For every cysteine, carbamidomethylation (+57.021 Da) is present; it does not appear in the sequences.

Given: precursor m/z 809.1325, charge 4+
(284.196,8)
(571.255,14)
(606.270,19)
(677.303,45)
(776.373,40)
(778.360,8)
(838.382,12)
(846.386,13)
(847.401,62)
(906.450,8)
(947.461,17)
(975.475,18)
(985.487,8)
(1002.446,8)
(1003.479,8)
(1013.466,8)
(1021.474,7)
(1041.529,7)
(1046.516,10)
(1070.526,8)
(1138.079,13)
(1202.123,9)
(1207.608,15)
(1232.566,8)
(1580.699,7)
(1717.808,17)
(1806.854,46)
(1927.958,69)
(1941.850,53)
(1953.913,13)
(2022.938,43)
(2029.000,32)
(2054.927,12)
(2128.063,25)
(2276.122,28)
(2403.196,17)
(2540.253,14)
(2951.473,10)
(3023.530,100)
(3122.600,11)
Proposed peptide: ELEEIHGIHCNM(+15.99)TLLFSFAQAVACAEAR - 0.90
Formula: C139H217N39O44S3; Precursor error: -2.9 ppm; Matched intensity: 36%; Bond coverage: 9 of 27; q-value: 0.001; Protein match: Transaldolase (taldo1, Q6P6Y0); Residues: 155-182; Organism: Danio rerio
Labelled peaks: 606.27 -> y5+, 677.30 -> y6+, 776.37 -> y7+, 847.40 -> y8+, 975.48 -> y9+, 1046.52 -> y10+, 1580.70 -> b13+, 1806.85 -> b15+, 1953.91 -> b16+, 838.38 -> b14-H2O++, 2022.94 -> b17-H2O+

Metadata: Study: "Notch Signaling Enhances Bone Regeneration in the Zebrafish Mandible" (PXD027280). Sample: Danio rerio. Recorded for this sample: material: regenerating mandible tissue. Enzyme: trypsin. Source instrument: Q Exactive HF. Where isotope peaks gave a fragment's charge, it was converted to its singly charged m/z.